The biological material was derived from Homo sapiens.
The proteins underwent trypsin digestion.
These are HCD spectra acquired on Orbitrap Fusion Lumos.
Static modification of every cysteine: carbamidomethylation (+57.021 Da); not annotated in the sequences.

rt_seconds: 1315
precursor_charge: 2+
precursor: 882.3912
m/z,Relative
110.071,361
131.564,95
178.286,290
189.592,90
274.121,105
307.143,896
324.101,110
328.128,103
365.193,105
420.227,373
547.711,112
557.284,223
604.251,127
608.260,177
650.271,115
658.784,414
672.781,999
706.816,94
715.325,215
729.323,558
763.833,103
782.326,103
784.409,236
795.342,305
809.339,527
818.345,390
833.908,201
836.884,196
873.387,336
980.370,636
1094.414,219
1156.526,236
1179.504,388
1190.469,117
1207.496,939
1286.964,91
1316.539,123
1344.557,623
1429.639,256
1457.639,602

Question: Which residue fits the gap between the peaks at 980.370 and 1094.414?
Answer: Difference 114.044, in line with asparagine (N) (residue mass 114.043).

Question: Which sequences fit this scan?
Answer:
1. YCQRPCDNLHLCK [almost certain]

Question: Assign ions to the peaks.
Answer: {"imm(H)": 110.071, "internal LC": 274.121, "y2": 307.143, "b2": 324.101, "internal NLH": 365.193, "y3": 420.227, "b8^2": 547.711, "y4": 557.284, "b9^2": 604.251, "b4": 608.260, "b10^2": 672.781, "b11^2": 729.323, "y6": 784.409, "b12^2": 809.339, "parent-H2O^2": 873.387, "b7": 980.370, "b8": 1094.414, "y9": 1156.526, "a9": 1179.504, "b9-NH3": 1190.469, "b9": 1207.496, "b10": 1344.557, "a11": 1429.639, "b11": 1457.639}

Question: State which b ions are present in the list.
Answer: b2, b4, b7, b8, b9, b10, b11 and b12.

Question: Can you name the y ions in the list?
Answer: y2, y3, y4, y6 and y9.

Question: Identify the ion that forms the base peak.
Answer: At m/z 672.781 the ion is b10^2, which denotes the first 10 residues (YCQRPCDNLH), charge 2+.